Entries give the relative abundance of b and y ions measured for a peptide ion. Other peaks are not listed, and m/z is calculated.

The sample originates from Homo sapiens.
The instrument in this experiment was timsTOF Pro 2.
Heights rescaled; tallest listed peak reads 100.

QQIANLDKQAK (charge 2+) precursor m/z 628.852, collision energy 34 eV
218.150 (37.1)(y2) 346.208 (47.8)(y3) 370.208 (55.1)(b3) 474.303 (53.4)(y4) 555.289 (43.3)(b5) 589.330 (70.8)(y5) 702.414 (81.4)(y6) 816.457 (42.7)(y7) 887.495 (45.5)(y8) 1000.579 (100.0)(y9)

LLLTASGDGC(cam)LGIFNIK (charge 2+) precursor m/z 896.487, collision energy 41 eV
227.175 (50.6)(b2) 340.259 (43.2)(b3) 374.240 (68.8)(y3) 441.307 (55.7)(b4) 512.344 (47.7)(b5) 521.308 (72.2)(y4) 599.376 (40.3)(b6) 656.398 (27.8)(b7) 691.414 (100.0)(y6) 771.425 (48.3)(b8)
804.498 (48.9)(y7) 828.446 (36.4)(b9) 964.528 (30.7)(y8) 988.477 (30.7)(b10) 1021.550 (14.8)(y9) 1101.561 (37.5)(b11) 1136.577 (81.2)(y10) 1158.582 (48.9)(b12) 1193.598 (59.7)(y11) 1271.666 (15.3)(b13)
1280.630 (35.8)(y12) 1351.667 (40.9)(y13) 1452.715 (40.3)(y14) 1565.799 (35.8)(y15)

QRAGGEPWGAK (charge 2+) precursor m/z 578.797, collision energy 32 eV
275.171 (27.6)(y3) 285.167 (35.4)(b2) 470.247 (41.1)(b5) 558.303 (100.0)(y5) 599.290 (46.9)(b6) 696.342 (39.1)(b7) 801.389 (37.0)(y8) 872.426 (43.2)(y9) 882.422 (36.5)(b8) 939.443 (42.7)(b9)
1010.480 (12.5)(b10)

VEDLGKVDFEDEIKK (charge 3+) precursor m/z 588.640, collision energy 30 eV
275.208 (19.8)(y2) 344.145 (45.4)(b3) 381.206 (27.8)(y6^2) 388.292 (29.5)(y3) 454.740 (59.0)(y7^2) 632.361 (58.6)(y5) 642.346 (39.2)(b6) 654.346 (43.6)(y11^2) 710.888 (59.9)(y12^2) 761.404 (34.4)(y6)
768.401 (100.0)(y13^2) 832.923 (93.4)(y14^2) 856.441 (30.4)(b8) 908.472 (21.1)(y7) 1023.499 (7.9)(y8) 1122.568 (36.6)(y9) 1132.552 (16.7)(b10) 1307.684 (19.4)(y11)

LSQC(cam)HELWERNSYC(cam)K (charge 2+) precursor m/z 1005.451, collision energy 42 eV
470.207 (100.0)(y3) 489.213 (86.5)(b4) 827.383 (30.2)(y6) 868.398 (63.5)(b7) 1183.520 (26.0)(b9)

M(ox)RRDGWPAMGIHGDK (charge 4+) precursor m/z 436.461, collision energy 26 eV
313.666 (68.6)(y6^2) 319.161 (64.1)(y3) 409.690 (57.9)(b6^2) 456.220 (58.3)(y4) 460.245 (34.7)(b3) 463.232 (32.6)(y9^2) 493.735 (43.4)(b8^2) 556.271 (57.4)(y10^2) 559.255 (28.9)(b9^2) 569.304 (33.9)(y5)
587.766 (100.0)(b10^2) 626.326 (25.6)(y6) 644.308 (46.3)(b11^2) 757.366 (22.3)(y7) 798.397 (31.8)(y14^2) 818.373 (26.0)(b6) 828.403 (25.2)(y8) 1111.535 (19.4)(y10) 1174.524 (47.9)(b10)

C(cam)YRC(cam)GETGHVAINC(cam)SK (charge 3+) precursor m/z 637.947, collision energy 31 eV
394.175 (22.1)(y3) 396.208 (24.2)(y7^2) 464.737 (18.4)(y8^2) 492.687 (14.0)(b8^2) 493.248 (25.6)(y9^2) 508.218 (28.7)(y4) 543.772 (26.2)(y10^2) 561.216 (73.9)(b9^2) 608.293 (1.4)(y11^2) 610.750 (39.3)(b10^2)
621.302 (12.1)(y5) 646.269 (23.4)(b11^2) 692.340 (100.0)(y6) 702.811 (14.8)(b12^2) 716.819 (15.3)(y13^2) 759.832 (22.2)(b13^2) 791.408 (42.7)(y7) 794.870 (10.8)(y14^2) 826.297 (13.8)(b6) 839.848 (17.1)(b14^2)
876.401 (15.0)(y15^2) 927.345 (8.7)(b7) 928.467 (24.8)(y8) 984.366 (30.0)(b8) 985.488 (16.4)(y9) 1121.425 (4.0)(b9) 1220.494 (1.6)(b10) 1272.600 (10.0)(y12) 1291.531 (6.9)(b11)

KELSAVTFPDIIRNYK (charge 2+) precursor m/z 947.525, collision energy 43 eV
529.298 (64.0)(b5) 628.366 (88.0)(b6) 729.414 (75.0)(b7) 806.488 (22.0)(y6) 876.483 (74.0)(b8) 1018.568 (100.0)(y8) 1365.753 (89.0)(y11)

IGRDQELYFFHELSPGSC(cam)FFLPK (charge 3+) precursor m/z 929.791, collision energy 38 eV
442.241 (81.4)(b4) 570.281 (100.0)(y10^2) 570.299 (94.3)(b5) 703.846 (74.3)(b11^2) 768.367 (85.7)(b12^2) 812.426 (51.4)(b7) 824.910 (56.4)(b13^2) 833.408 (75.0)(y14^2) 868.426 (86.4)(b14^2) 945.463 (31.4)(b16^2)
1052.523 (38.6)(y9) 1139.555 (9.3)(y10) 1142.528 (44.3)(b19^2) 1216.062 (15.0)(b20^2) 1252.639 (27.9)(y11) 1269.626 (57.9)(b10) 1272.604 (53.6)(b21^2) 1381.682 (62.2)(y12)

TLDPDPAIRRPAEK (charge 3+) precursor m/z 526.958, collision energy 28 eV
215.139 (8.1)(b2) 330.166 (7.9)(b3) 435.269 (8.5)(y7^2) 444.245 (7.4)(y4) 519.314 (16.1)(y9^2) 542.246 (8.0)(b5) 568.315 (5.9)(b10^2) 576.828 (8.6)(y10^2) 600.346 (7.4)(y5) 616.841 (7.4)(b11^2)
625.354 (100.0)(y11^2) 652.359 (8.9)(b12^2) 682.868 (52.8)(y12^2) 739.410 (14.6)(y13^2) 1152.648 (4.5)(y10)

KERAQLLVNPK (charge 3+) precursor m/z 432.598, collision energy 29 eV
358.208 (55.2)(y3) 457.277 (87.1)(y4) 570.361 (68.9)(y5) 584.346 (100.0)(y10^2) 613.342 (85.4)(b5) 726.426 (78.5)(b6) 811.504 (45.7)(y7) 839.510 (37.1)(b7)

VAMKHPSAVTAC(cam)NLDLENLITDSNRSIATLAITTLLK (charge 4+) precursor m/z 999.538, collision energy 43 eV
430.248 (72.1)(b4) 575.376 (93.4)(y5) 627.310 (100.0)(b12^2) 664.360 (43.4)(b6) 684.332 (62.5)(b13^2) 740.874 (89.7)(b14^2) 751.392 (74.3)(b7) 759.497 (62.5)(y7) 798.387 (35.3)(b15^2) 801.483 (33.8)(y15^2)
872.582 (49.3)(y8) 909.520 (25.7)(y17^2) 921.497 (61.0)(b9) 966.062 (83.8)(y18^2) 976.472 (26.5)(b18^2) 1022.545 (36.0)(b10) 1022.604 (54.4)(y19^2) 1033.014 (51.5)(b19^2) 1079.626 (58.1)(y20^2) 1093.582 (51.5)(b11)
1144.147 (83.1)(y21^2) 1200.689 (99.3)(y22^2) 1244.782 (38.2)(y12) 1253.613 (45.6)(b12) 1258.203 (55.1)(y23^2) 1371.766 (60.3)(y25^2) 1562.282 (36.8)(b29^2) 1595.767 (25.7)(b15)

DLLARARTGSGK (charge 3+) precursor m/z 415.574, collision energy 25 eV
348.188 (69.8)(y4) 398.743 (91.8)(b7^2) 416.741 (52.8)(y8^2) 449.235 (50.9)(y5) 452.260 (61.0)(y9^2) 477.778 (60.4)(b9^2) 508.802 (100.0)(y10^2) 521.294 (66.0)(b10^2) 549.804 (97.5)(b11^2) 565.344 (88.0)(y11^2)
676.374 (30.8)(y7) 954.548 (46.5)(b9)